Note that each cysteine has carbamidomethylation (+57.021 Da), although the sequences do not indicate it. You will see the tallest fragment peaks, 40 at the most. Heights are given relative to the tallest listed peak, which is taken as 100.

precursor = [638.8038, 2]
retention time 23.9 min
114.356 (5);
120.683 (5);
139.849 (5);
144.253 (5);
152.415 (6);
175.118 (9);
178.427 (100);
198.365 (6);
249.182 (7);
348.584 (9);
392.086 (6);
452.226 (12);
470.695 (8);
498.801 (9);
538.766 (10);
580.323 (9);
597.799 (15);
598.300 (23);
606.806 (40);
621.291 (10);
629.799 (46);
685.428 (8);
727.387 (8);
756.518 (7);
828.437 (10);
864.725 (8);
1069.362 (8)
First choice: EATM(+15.99)TFKYNR
ID confidence: 99%
Mods: oxidation on M4
Chemical formula: C55H85N15O18S
Calculated mass: 1275.5918 Da
Mass error: +1.0 ppm
Explained intensity: 37%
From protein: Apolipoprotein B-100 (APOB, P04114)
Precursor neutral mass: 1275.593 Da
Peptide ends: one end was not made by the enzyme
Peak annotations: 175.12 -> y1, 452.23 -> y3, 538.77 -> y8^2, 580.32 -> y4, 606.81 -> precursor-64^2, 629.80 -> precursor-18^2, 727.39 -> y5, 828.44 -> y6

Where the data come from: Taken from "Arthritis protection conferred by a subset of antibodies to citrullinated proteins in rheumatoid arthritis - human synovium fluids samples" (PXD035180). The sample material stems from Homo sapiens. Conditions of this sample: material: synovial fluid, immunoprecipitated; clinical group: rheumatoid arthritis. Proteins were digested with trypsin. The spectra come from Orbitrap Fusion Lumos, and fragmentation was by HCD.